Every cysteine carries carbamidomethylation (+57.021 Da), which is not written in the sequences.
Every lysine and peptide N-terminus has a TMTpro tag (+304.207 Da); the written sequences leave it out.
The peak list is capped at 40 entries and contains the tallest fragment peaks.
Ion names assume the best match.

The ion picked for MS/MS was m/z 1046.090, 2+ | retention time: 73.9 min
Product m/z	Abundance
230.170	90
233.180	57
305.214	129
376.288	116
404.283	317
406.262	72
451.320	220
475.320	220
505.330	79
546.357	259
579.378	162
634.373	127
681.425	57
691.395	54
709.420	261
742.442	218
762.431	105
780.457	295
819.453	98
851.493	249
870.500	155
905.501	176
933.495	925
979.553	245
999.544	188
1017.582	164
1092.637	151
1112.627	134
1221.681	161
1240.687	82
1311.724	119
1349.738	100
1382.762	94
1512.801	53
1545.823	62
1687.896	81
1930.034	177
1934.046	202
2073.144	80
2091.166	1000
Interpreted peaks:
- y1, 451.32
- y2, 579.38
- y3, 742.44
- y4, 870.50
- y5, 999.54
- y6, 1112.63
- y7, 1240.69
- y8, 1311.72
- y9, 1382.76
- y10, 1545.82
- y12, 1687.90
- b1, 404.28
- b2, 475.32
- b3, 546.36
- b4, 709.42
- b5, 780.46
- b6, 851.49
- b7, 979.55
- b8, 1092.64
- b9, 1221.68
- b10, 1349.74
- b11, 1512.80
- a1, 376.29
- a4, 681.43
- precursor, 2091.17
- cleaved tag, 305.21
Proposed peptide: VAAYAAQLEQYQK
Conf.: high
Lower-ranked matches: none in contention
Explained intensity: 68% | Bond coverage: 12 of 12 | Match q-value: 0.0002 | Protein: Beta-soluble NSF attachment protein (Napb, P85969) | Protein positions: 167-179 | Measured neutral mass: 2090.165 Da | Stretches of unproven order: none

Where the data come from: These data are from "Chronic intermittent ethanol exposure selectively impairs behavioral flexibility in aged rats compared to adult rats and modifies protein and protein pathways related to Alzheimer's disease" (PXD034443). The sample comes from Rattus norvegicus. The sample: material: hippocampus; time: aged (70 weeks old at start); tmt mix: ethanol gavage and water gavage rats; fraction: 8. Protease used: trypsin. Instrument = Q Exactive HF.